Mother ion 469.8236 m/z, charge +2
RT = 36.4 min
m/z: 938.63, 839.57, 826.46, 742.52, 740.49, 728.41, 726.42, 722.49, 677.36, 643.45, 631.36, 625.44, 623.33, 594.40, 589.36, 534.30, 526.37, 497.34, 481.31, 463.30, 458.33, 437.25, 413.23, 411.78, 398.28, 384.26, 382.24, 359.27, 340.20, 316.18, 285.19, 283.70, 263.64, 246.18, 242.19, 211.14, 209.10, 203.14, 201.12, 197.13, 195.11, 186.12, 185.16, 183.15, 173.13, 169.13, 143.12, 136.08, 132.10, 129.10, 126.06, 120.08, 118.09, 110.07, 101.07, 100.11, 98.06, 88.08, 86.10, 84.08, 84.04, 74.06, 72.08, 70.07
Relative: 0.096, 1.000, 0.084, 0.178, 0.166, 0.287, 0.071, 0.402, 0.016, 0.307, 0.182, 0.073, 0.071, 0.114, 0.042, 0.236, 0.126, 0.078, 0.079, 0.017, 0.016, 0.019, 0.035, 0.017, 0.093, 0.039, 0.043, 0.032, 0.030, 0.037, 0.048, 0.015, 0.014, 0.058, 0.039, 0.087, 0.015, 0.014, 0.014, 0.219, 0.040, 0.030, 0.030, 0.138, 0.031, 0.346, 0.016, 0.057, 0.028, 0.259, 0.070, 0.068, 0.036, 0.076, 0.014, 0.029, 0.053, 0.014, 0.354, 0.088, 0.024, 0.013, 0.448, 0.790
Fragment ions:
118.09 → y1
246.18 → y2
359.27 → y3
458.33 → y4
643.45 → y6
742.52 → y7
839.57 → y8
197.13 → b2
481.31 → b5
411.78 → y8-NH3²⁺
463.30 → b5-H2O
169.13 → a2
938.63 → p
186.12 → int(GK)
242.19 → int(LK)
285.19 → int(VGK)
382.24 → int(PVGK)
384.26 → int(VGKV)
398.28 → int(GKVL)
594.40 → int(PVGKVL)
70.07 → immonium P
72.08 → immonium V
84.08 → immonium K-NH3
86.10 → immonium L/I
Match: VPVGKVLKV [confident]
Modifications: none | Formula: C45H83N11O10 | Share of listed intensity explained: 59% | From protein: E3 ubiquitin-protein ligase UBR5 (UBR5, O95071) | Precursor neutral mass: 937.633 Da | Order not shown by the fragments: G4-K5
Likely co-fragmented peptide: LPPPPPHAL (2+, m/z 469.78): y1 132.10, y2 203.14, b2 211.14, y3 340.20, y4 437.25, y5 534.30, y6 631.36, y7 728.41

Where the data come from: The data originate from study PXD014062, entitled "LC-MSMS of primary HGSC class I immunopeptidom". The specimen is from Homo sapiens. Recorded for this sample: material: ovarian tumor tissue; clinical group: high-grade serous ovarian carcinoma; extract: MHC class I immunoprecipitated peptides (W6/32). Which protease was used? None; the peptides were measured undigested. The spectra were recorded on Q Exactive HF.